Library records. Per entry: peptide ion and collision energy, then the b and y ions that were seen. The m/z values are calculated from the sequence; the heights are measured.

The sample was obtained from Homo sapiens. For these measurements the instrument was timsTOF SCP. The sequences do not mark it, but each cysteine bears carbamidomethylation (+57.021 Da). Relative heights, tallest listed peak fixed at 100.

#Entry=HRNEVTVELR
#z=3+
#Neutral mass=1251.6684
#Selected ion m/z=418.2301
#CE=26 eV
Product m/z    Relative       Annotation
============================================
258.661        8              y(4)^2
269.130        32             b(4)^2
288.203        17             y(2)
294.167        14             b(2)
318.664        19             b(5)^2
369.188        37             b(6)^2
408.210        27             b(3)
417.246        19             y(3)
418.722        30             b(7)^2
516.314        39             y(4)
537.253        23             b(4)
558.312        28             y(9)^2
617.362        100            y(5)
636.321        19             b(5)
716.430        9              y(6)
737.369        14             b(6)
836.437        10             b(7)
//

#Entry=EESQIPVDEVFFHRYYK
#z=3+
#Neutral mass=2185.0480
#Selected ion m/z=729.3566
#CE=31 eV
Product m/z    Relative       Annotation
============================================
259.092        20             b(2)
473.239        23             y(3)
474.183        20             b(4)
587.267        30             b(5)
644.827        29             y(9)^2
702.341        33             y(10)^2
751.875        20             y(11)^2
766.399        15             y(5)
783.388        5              b(7)
800.401        100            y(12)^2
856.943        24             y(13)^2
913.468        9              y(6)
964.489        14             y(15)^2
1126.526       17             b(10)
//

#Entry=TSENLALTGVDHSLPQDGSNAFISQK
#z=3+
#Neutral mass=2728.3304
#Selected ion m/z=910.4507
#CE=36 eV
Product m/z    Relative       Annotation
============================================
318.130        45             b(3)
362.203        100            y(3)
432.173        63             b(4)
475.287        67             y(4)
545.257        87             b(5)
616.294        49             b(6)
622.356        29             y(5)
646.318        84             y(12)^2
663.320        49             b(13)^2
693.393        10             y(6)
702.859        40             y(13)^2
719.862        33             b(14)^2
729.378        31             b(7)
768.389        26             b(15)^2
807.436        35             y(7)
830.425        10             b(8)
832.418        35             b(16)^2
872.418        38             y(16)^2
889.931        60             b(17)^2
894.468        40             y(8)
921.953        41             y(17)^2
950.463        39             y(18)^2
951.489        26             y(9)
986.515        26             b(10)
1000.987       38             y(19)^2
1054.498       35             b(21)^2
1057.529       35             y(20)^2
1066.516       9              y(10)
1093.048       38             y(21)^2
1101.542       21             b(11)
1149.590       33             y(22)^2
1184.574       9              b(23)^2
1206.611       58             y(23)^2
1271.133       25             y(24)^2
1291.628       22             y(12)
1438.717       22             b(14)
//

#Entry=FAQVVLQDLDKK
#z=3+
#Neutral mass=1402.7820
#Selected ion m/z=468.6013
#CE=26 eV
Product m/z    Relative       Annotation
============================================
219.113        76             b(2)
347.171        73             b(3)
390.235        24             y(3)
430.248        100            y(7)^2
446.240        45             b(4)
479.782        59             y(8)^2
503.319        70             y(4)
529.316        90             y(9)^2
545.308        62             b(5)
593.346        87             y(10)^2
618.346        40             y(5)
628.864        49             y(11)^2
746.404        23             y(6)
859.488        40             y(7)
958.557        24             y(8)
1057.625       42             y(9)
//